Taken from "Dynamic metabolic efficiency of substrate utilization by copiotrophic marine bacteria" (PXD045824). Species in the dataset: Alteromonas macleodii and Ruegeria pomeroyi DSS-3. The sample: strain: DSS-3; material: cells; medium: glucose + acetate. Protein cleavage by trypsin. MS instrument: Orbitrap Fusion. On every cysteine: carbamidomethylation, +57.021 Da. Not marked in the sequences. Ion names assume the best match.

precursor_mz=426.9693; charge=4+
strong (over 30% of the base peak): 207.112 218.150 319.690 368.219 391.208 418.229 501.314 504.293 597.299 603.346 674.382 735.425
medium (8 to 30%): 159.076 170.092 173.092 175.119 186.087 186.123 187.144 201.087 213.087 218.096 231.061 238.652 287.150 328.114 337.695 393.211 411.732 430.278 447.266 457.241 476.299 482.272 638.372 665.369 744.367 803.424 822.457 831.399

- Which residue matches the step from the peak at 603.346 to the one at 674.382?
  A gap of 71.036 fits alanine (A), residue mass 71.037.

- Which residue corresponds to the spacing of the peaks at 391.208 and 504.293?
  Observed difference: 113.085. Matching residue: leucine or isoleucine (L/I). Residue mass: 113.084.

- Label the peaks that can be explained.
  {"218.150": "y2", "418.229": "y4", "603.346": "y6", "674.382": "y7", "337.695": "y7++", "803.424": "y8", "391.208": "b3", "504.293": "b4", "831.399": "b7", "393.211": "y8-H2O++", "207.112": "a2", "476.299": "a4", "173.092": "int(AE-CO)", "186.123": "int(GK)", "201.087": "int(AE)", "213.087": "int(PD)", "231.061": "int(DD)", "328.114": "int(PDD)", "482.272": "int(RLPD)"}

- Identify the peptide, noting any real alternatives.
  - SFRLPDDAEAGKAEAK - near certain

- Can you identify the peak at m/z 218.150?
  m/z 218.150 corresponds to y2, i.e. the last 2 residues (AK), charge 1+.

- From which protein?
  Heat shock protein (SPO_PG037, F6IBE1, Ruegeria pomeroyi), residues 133 to 148 (shared; other genes: 1).

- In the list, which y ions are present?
  y2, y4, y6, y7 and y8.